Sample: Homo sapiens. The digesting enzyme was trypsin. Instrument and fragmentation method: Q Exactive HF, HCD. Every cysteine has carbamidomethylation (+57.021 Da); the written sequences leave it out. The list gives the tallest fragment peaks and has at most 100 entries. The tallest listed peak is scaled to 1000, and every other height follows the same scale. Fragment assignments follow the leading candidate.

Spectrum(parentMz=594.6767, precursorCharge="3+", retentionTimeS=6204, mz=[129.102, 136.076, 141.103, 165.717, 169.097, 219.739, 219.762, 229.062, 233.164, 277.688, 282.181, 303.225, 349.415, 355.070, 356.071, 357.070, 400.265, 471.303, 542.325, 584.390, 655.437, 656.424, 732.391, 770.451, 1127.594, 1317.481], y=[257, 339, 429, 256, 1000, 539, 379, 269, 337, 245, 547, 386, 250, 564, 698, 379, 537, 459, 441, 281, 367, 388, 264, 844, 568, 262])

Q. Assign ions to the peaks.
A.
400.27 → y3 +PKR
471.30 → y4 +A
584.39 → y5 +I
655.44 → y6 +A
169.10 → b2 +PA
282.18 → b3 +I
542.33 → b5 +IF
770.45 → b7 +ID
1127.59 → b10 +ELD
141.10 → a2

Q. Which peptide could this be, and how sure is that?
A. PAIIFIDELDAIAPKR
Confidence: very strong
Other candidates: none found

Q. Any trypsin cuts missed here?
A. Number missed: 1, directly after K15.